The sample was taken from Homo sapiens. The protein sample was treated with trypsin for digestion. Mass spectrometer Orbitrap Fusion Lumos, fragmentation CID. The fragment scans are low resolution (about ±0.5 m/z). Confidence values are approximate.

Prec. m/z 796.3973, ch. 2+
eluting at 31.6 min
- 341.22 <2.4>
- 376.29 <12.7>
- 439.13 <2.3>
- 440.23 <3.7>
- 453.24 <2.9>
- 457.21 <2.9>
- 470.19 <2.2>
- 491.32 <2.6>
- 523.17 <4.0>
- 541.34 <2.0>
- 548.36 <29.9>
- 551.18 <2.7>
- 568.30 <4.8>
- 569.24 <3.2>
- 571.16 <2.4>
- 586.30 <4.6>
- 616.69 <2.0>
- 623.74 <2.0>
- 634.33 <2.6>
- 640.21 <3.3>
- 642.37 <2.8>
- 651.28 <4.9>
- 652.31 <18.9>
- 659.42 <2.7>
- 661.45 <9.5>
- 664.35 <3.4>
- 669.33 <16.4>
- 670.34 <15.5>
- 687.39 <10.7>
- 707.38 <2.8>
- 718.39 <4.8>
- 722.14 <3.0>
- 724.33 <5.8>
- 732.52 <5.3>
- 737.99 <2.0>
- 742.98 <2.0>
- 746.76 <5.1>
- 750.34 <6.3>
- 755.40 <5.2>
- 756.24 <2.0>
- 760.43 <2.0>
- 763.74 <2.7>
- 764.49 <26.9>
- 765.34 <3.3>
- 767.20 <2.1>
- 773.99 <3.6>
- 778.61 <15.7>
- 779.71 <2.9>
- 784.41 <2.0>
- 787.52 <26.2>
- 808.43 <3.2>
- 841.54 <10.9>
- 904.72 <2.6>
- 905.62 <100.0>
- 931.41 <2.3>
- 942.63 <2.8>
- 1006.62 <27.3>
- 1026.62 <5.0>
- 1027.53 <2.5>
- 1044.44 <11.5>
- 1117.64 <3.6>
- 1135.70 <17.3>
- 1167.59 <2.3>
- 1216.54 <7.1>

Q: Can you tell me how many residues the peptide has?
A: 13 residues in total.

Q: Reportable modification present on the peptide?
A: Yes, it carries oxidation on M9 and a TMT 6/10/11-plex tag on K13.

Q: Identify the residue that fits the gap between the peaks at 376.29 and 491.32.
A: It works out to 115.03, which fits aspartate (D) (residue mass 115.03).

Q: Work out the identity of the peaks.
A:
376.29 → y_1+
491.32 → y_2+
548.36 → y_3+
661.45 → y_4+
808.43 → y_5+
905.62 → y_6+
453.24 → y_6++
1006.62 → y_7+
1135.70 → y_8+
718.39 → y_11++
457.21 → b_5+
586.30 → b_6+
687.39 → b_7+
784.41 → b_8+
931.41 → b_9+
1044.44 → b_10+
1216.54 → b_12+
1117.64 → y_8-H2O+
652.31 → y_10-H2O++
439.13 → b_5-H2O+
440.23 → b_5-NH3+
669.33 → b_7-H2O+
787.52 → prec-H2O++

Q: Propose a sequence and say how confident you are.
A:
#1 VGNGEETPM[+15.9949]IGDK[+229.1629] (prob. 0.99)

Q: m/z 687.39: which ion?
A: m/z 687.39 = b_7+; the first 7 residues (VGNGEET), charge 1+.

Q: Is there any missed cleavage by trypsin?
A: None present.